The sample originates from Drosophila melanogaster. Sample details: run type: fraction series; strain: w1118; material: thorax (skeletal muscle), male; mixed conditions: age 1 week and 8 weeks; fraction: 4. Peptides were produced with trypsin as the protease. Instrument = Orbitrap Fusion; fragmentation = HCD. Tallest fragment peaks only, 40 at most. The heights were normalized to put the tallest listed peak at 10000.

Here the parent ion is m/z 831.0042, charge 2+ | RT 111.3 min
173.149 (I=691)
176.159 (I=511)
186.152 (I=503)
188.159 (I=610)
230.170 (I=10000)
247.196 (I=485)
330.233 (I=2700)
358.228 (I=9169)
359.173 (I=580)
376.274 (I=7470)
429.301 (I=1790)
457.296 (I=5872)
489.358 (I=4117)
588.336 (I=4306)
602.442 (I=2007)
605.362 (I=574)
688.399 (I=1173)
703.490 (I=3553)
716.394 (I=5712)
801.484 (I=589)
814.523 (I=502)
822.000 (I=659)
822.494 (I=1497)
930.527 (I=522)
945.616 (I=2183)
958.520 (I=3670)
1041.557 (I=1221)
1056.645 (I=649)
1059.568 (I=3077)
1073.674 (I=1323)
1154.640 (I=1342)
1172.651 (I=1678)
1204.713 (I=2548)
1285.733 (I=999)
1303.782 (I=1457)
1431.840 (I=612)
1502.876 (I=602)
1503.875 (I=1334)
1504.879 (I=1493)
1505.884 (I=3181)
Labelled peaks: 376.274 y1 +K(tmt); 489.358 y2 +L; 602.442 y3 +L; 703.490 y4 +T; 945.616 y6 +LE; 1073.674 y7 +Q; 1204.713 y8 +M; 1303.782 y9 +V; 358.228 b1 +(tmt)-Q; 457.296 b2 +V; 588.336 b3 +M; 716.394 b4 +Q; 958.520 b6 +LE; 1059.568 b7 +T; 1172.651 b8 +L; 1285.733 b9 +L; 814.523 y5-H2O; 1056.645 y7-NH3; 1041.557 b7-H2O; 1154.640 b8-H2O; 330.233 a1; 429.301 a2; 688.399 a4; 930.527 a6; 822.000 prec-H2O++; 822.494 prec-NH3++; 359.173 int VMQ; 230.170 intact tag
Call: (tmt)-QVMQLETLLK(tmt) (prob. 0.99)
PTMs: a TMT 6/10/11-plex tag on the N-terminus and a TMT 6/10/11-plex tag on K10 | Theoretical neutral mass: 1659.9999 Da | Error: -3.6 ppm | Intensity explained: 88% | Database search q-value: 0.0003 | From protein: Large ribosomal subunit protein mL64 (CRIF, Q9VP13) | Taxon: Drosophila melanogaster | Precursor neutral mass: 1659.994 Da | Stretches of unproven order: L5-E6